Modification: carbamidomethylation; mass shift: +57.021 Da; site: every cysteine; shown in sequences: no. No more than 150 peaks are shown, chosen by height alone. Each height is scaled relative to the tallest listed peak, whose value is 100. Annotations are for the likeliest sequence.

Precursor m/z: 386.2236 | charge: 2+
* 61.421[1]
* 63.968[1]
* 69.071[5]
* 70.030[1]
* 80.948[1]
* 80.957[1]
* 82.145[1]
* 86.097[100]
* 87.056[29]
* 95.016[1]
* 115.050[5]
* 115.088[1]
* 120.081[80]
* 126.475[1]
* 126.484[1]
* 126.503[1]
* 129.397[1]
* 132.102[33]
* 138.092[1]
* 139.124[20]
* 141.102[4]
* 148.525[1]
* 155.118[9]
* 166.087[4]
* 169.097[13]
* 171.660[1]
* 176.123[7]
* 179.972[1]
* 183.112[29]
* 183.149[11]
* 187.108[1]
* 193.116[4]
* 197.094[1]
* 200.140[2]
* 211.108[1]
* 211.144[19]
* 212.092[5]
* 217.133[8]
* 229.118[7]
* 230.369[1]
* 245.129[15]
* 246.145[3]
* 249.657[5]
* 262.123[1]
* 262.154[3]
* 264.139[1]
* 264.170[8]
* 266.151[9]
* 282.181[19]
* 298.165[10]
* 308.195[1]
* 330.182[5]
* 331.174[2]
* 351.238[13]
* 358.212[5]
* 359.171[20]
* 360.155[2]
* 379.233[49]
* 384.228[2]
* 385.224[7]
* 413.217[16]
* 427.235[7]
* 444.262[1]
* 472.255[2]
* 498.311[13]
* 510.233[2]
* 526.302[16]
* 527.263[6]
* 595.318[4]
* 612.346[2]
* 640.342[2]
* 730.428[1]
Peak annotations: [(86.10, "immonium L/I"), (120.08, "immonium F"), (379.23, "b4"), (132.10, "y1"), (87.06, "immonium N"), (359.17, "int(PFN)"), (211.14, "b2"), (282.18, "b3"), (526.30, "b5"), (413.22, "int(PAPF)"), (245.13, "int(PF)"), (169.10, "int(PA)"), (351.24, "a4"), (183.15, "a2"), (266.15, "int(PAP)"), (264.17, "b3-18"), (217.13, "int(PF-28)"), (229.12, "y2-17"), (527.26, "int(PAPFN)"), (141.10, "int(PA-28)"), (246.15, "y2"), (472.26, "y4-18"), (612.35, "a6"), (640.34, "b6")]
Best match: IPAPFNL (prob. 90%)
Formula: C38H58N8O9
Precursor mass error: -0.0 ppm
Bonds covered: 5 of 6
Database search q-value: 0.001
Protein: Uncharacterized protein (SMACR_07800, A0A8S8ZH30)
Species: Sordaria macrospora
Neutral mass: 770.433 Da
Order not fixed by the main ion series: I1-P2

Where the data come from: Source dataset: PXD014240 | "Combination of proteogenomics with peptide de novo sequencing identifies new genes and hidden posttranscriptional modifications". Biological source: Sordaria macrospora. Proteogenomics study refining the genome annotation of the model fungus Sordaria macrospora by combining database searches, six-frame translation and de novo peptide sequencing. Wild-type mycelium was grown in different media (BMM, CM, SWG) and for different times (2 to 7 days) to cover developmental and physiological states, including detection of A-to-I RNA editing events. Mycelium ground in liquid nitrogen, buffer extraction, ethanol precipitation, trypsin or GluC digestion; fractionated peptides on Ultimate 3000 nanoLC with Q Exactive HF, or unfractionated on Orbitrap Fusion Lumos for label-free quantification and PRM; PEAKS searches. Cleavage enzyme: trypsin.